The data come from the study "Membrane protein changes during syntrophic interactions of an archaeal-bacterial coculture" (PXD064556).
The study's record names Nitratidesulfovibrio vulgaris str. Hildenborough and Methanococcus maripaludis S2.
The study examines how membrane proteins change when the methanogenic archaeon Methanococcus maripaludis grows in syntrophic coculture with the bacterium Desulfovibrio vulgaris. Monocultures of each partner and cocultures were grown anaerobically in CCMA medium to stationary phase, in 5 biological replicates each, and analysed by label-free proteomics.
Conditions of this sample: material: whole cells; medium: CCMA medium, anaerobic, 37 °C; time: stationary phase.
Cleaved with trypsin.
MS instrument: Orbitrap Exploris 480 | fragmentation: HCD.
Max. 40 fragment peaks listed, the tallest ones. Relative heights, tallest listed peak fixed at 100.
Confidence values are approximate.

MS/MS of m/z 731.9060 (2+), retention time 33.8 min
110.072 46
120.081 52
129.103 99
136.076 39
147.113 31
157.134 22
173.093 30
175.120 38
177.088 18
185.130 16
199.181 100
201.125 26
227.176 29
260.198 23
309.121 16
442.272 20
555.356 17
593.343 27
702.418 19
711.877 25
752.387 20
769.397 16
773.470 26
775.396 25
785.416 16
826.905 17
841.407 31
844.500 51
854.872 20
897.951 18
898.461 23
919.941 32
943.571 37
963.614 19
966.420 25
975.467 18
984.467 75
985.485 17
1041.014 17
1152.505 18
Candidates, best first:
1. ALKELFAAVGNATAS [0.99]
Mods: none | Formula: C65H107N17O21 | Calculated mass: 1461.7827 Da | Mass error: +10.0 ppm | Matched intensity: 25% | Backbone bonds with an ion: 9 of 14 | Source protein: 1-deoxy-D-xylulose-5-phosphate synthase (dxs, Q72CD3) | Protein positions: 627-641 | Organism: Nitratidesulfovibrio vulgaris | Measured neutral mass: 1461.797 Da | Order not fixed by the main ion series: A1-L2, K3-E4, G10-A12, A14-S15
Peaks accounted for: 120.081 imm(F) | 844.500 b8+ | 943.571 b9+ | 593.343 b12++ | 773.470 b7+ | 157.134 a2+ | 442.272 b4+ | 702.418 b6+ | 177.088 y2+ | 555.356 b5+ | 185.130 b2+